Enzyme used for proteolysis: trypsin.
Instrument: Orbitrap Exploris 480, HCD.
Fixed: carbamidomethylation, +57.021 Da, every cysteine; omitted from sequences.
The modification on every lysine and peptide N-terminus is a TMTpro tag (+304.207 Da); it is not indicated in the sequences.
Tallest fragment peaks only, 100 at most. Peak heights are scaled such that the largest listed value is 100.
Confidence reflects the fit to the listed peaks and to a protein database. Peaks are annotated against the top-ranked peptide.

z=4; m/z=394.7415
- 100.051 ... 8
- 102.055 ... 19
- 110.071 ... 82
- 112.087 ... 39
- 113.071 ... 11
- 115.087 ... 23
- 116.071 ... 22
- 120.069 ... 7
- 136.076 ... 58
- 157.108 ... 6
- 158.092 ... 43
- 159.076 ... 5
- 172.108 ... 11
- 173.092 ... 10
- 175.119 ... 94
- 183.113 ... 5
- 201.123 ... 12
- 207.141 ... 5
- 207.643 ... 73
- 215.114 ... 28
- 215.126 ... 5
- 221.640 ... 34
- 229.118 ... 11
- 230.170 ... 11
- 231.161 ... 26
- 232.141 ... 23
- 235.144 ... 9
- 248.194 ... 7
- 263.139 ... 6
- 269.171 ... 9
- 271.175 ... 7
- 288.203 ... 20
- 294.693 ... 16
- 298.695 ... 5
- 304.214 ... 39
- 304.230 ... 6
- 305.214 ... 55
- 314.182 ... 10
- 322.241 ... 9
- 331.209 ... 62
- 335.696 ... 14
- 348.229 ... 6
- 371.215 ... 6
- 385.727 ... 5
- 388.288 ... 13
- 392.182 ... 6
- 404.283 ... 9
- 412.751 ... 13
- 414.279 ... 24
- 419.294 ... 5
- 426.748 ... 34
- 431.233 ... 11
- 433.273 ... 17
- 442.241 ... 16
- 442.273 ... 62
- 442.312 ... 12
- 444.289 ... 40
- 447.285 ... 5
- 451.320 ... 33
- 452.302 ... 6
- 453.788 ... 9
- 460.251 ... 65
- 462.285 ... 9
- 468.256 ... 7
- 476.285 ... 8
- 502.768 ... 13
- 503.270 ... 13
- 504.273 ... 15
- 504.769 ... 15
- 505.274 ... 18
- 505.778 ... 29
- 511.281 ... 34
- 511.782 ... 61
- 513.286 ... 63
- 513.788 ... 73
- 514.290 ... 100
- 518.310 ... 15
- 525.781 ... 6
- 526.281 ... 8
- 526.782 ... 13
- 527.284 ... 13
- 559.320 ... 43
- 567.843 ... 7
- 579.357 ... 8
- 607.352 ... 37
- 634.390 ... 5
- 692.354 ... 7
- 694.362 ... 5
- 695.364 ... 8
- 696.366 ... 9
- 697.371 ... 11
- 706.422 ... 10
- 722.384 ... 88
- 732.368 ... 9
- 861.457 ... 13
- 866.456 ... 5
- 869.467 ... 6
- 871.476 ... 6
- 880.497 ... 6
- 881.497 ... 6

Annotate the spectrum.
y1 (175.119), y2^2 (304.214), y5^2 (453.788), y6^2 (518.310), y7^2 (567.843), b1 (442.273), b1^2 (221.640), b2^2 (271.175), b3^2 (335.696), b4^2 (371.215), y1-18 (157.108), y1-17 (158.092), a1 (414.279), imm. E (102.055), imm. H (110.071), imm. R-17 (112.087), intact tag (305.214)

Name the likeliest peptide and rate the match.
{"HVEAIDKR": 0.98}

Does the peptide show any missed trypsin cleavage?
1 missed, following K7.